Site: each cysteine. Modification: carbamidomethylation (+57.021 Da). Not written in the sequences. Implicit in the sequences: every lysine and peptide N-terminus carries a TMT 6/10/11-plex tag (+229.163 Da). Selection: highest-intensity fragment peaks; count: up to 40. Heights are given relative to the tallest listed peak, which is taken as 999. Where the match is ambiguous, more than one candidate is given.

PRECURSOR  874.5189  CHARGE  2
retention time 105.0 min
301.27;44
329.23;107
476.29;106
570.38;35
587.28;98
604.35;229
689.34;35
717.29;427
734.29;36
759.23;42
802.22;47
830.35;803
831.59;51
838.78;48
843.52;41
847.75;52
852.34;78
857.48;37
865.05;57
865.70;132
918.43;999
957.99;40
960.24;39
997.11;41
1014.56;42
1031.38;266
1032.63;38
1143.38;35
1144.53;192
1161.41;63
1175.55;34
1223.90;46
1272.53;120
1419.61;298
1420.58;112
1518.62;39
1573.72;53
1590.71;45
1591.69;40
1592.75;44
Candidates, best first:
1. VFQLLPSFPTLTR (very strong)
Molecular formula: C81[13C]4H135N18[15N]O20
Share of listed intensity explained: 83%
Backbone bonds with an ion: 8 of 12
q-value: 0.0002
Protein match: Kinase suppressor of Ras 1 (Ksr1, Q61097)
Location: 282-294
Species: Mus musculus
Order taken from the database: P6-S7, P9-T12
Identified fragments:
ion	m/z
a(1)	301.27
b(1)	329.23
b(2)	476.29
y(5) or b(3)-NH3	587.28
b(3)	604.35
a(4)	689.34
b(4)	717.29
y(6)	734.29
a(5)	802.22
b(5)	830.35
precursor-H2O(2+)	865.70
y(8)	918.43
b(7)	1014.56
y(9)	1031.38
b(8)-H2O	1143.38
y(10)	1144.53
b(8)	1161.41
y(11)	1272.53
y(12)	1419.61
y(12) M+1	1420.58
b(12)	1573.72

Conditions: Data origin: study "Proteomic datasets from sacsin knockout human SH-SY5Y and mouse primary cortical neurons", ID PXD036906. The sample derives from Mus musculus. The digest was prepared with trypsin. Fragmentation was carried out by CID. The fragment scans are low resolution (about ±0.5 m/z).